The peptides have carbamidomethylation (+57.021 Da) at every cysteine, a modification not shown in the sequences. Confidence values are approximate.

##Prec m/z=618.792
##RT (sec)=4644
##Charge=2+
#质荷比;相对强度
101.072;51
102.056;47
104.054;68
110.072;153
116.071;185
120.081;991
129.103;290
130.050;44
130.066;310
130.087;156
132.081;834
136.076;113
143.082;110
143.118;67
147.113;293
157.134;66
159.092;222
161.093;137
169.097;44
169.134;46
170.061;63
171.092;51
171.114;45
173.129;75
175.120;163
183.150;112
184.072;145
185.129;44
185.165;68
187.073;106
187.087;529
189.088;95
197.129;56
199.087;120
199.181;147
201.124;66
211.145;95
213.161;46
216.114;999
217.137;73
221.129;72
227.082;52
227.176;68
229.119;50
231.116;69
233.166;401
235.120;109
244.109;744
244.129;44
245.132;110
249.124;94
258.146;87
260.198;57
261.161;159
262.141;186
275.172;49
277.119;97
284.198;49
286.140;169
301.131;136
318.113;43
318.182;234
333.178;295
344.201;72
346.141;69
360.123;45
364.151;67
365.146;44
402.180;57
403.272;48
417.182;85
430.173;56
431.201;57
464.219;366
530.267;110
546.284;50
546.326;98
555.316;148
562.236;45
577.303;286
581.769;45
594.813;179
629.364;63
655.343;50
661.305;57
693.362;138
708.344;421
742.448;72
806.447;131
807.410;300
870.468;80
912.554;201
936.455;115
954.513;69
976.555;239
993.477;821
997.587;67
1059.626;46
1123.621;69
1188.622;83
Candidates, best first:
- GWGEVMLMADK 99%
Formula: C54H85N13O16S2; Calculated monoisotopic mass: 1235.5679 Da; Explained intensity: 40%; Bond coverage: 9 of 10; From protein: ADP-ribosylation factor-like protein 6-interacting protein 1 (ARL6IP1, Q15041); Protein positions: 25-35; Species: Homo sapiens; Observed mass: 1235.569 Da; Order taken from the database: G1-W2
Marked peaks: 102.056 -> Imm-E, 104.054 -> Imm-M, 129.103 -> y1-H2O, 130.087 -> y1-NH3, 147.113 -> y1, 159.092 -> Imm-W, 216.114 -> a2, 244.109 -> b2, 244.129 -> y2-H2O, 262.141 -> y2, 286.140 -> int GEV, 301.131 -> b3, 318.113 -> int MAD, 333.178 -> y3, 344.201 -> int VML, 402.180 -> a4, 417.182 -> int GEVM, 430.173 -> b4, 464.219 -> y4, 577.303 -> y5, 581.769 -> y10-NH3++, 708.344 -> y6, 807.410 -> y7, 936.455 -> y8, 993.477 -> y9

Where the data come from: In terms of species, the sample is from Homo sapiens. Conditions of this sample: material: bladder tissue; method: LC-MS/MS, Q Exactive HF. The fragments were produced by HCD.